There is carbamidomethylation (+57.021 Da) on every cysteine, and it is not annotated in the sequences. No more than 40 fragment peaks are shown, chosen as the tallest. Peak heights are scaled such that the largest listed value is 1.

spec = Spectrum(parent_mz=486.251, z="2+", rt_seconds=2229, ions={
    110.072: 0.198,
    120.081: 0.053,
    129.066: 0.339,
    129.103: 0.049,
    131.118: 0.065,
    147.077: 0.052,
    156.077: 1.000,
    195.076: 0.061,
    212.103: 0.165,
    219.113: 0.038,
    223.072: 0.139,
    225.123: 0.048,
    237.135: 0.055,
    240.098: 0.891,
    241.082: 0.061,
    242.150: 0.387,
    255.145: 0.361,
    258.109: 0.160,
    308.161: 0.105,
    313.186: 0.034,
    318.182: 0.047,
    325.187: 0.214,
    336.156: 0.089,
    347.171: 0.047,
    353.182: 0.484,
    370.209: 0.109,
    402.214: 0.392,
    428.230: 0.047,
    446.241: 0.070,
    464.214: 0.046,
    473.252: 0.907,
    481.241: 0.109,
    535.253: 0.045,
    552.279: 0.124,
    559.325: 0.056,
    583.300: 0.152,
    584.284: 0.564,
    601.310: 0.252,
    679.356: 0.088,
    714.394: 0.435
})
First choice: EQLQAFVH
ID confidence: high, 99%
Mods: none; Theoretical neutral mass: 970.4872 Da; Intensity explained: 79%; Cleavages seen: 6 of 7; Measured neutral mass: 970.487 Da
Annotated peaks: imm. H 110.072, imm. F 120.081, y1 156.077, int(AF) 219.113, y2-H2O 237.135, b2-H2O 240.098, b2-NH3 241.082, int(QL) 242.150, y2 255.145, b2 258.109, int(LQA) 313.186, int(AFV) 318.182, int(QAF) 347.171, b3-H2O 353.182, int(QLQ) 370.209, y3 402.214, int(QAFV) 446.241, y4 473.252, b4-H2O 481.241, b5-H2O 552.279, y5-NH3 584.284, y5 601.310, y6 714.394

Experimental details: Sample: Homo sapiens. Tandem mass spectra were obtained by HCD.